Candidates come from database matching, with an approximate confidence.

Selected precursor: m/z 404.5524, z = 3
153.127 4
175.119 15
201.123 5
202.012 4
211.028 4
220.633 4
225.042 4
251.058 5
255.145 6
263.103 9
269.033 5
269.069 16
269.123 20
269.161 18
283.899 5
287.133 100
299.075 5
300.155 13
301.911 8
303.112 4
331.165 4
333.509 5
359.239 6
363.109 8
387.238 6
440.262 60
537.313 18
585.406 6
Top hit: FDLADIPPAPR
ID confidence: probable, 90%
Chemical formula: C56H86N14O16
Explained intensity: 39%
Cleavages seen: 4 of 10
Source protein: Chaperone protein DnaK (dnaK, Q9HV43)
Organism: Pseudomonas aeruginosa
Matched peaks:
ion	m/z
y1	175.12
y4^2	220.63
y2-NH3	255.15
b2	263.10
y5^2	269.16
internal DLA	300.16
y4	440.26
y5	537.31

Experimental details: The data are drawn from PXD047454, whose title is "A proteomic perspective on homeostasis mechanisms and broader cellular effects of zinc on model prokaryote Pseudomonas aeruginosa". This sample is of Pseudomonas aeruginosa PAO1 origin. Proteomic study of how zinc availability affects Pseudomonas aeruginosa, comparing cultures grown in M9 minimal medium with or without 14.2 µM added Zn2+. Strain MPAO1 and a cntM knockout unable to make the zinc-complexing metabolite pseudopaline were used, with biological triplicates analysed by both DDA and DIA. The enzyme used for digestion was trypsin. Measurements were performed with Q Exactive as the instrument.